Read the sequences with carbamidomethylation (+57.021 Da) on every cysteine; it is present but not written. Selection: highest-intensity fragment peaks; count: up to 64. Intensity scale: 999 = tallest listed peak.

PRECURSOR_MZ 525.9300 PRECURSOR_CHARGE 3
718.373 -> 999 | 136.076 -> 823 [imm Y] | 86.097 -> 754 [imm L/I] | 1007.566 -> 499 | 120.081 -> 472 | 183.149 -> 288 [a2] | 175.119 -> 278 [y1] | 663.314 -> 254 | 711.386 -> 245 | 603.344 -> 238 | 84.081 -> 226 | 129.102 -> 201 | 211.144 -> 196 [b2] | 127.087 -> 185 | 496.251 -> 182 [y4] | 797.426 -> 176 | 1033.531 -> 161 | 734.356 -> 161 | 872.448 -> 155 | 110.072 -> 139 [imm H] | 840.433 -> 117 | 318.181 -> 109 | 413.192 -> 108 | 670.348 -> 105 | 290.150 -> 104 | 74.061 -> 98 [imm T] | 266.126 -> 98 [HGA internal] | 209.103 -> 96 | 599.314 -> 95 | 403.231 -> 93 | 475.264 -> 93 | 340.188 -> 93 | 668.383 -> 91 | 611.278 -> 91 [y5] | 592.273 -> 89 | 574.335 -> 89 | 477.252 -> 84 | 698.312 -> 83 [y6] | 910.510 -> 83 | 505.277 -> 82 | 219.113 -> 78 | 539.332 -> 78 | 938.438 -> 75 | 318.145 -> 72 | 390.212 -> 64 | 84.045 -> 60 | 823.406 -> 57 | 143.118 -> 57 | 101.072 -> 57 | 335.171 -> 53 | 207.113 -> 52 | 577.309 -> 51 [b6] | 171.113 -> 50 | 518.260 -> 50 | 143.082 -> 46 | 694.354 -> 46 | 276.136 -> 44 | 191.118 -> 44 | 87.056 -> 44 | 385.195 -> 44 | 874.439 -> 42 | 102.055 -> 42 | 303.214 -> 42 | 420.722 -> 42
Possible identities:
- LPHGATLTSSDGYTR - 0.90
Modified residues: none
Elemental formula: C67H106N20O24
Precursor mass error: -0.5 ppm
Share of listed intensity explained: 31%
Cleavages seen: 6 of 14
Stretches of unproven order: L1-P2, H3-T6, L7-S9, G12-T14

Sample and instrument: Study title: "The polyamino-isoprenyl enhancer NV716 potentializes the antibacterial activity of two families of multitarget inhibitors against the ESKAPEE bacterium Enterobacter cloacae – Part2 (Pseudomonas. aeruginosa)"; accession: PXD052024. Organism(s): Pseudomonas aeruginosa BWHPSA046. Conditions of this sample: strain: PAO1; material: total cell lysate; extract: streptavidin enrichment of desthiobiotin-clicked proteins. The protease here was trypsin. Measurements were performed with Q Exactive Plus as the instrument. The peak lists were processed by MaxQuant, which moves fragments of known charge to their 1+ m/z.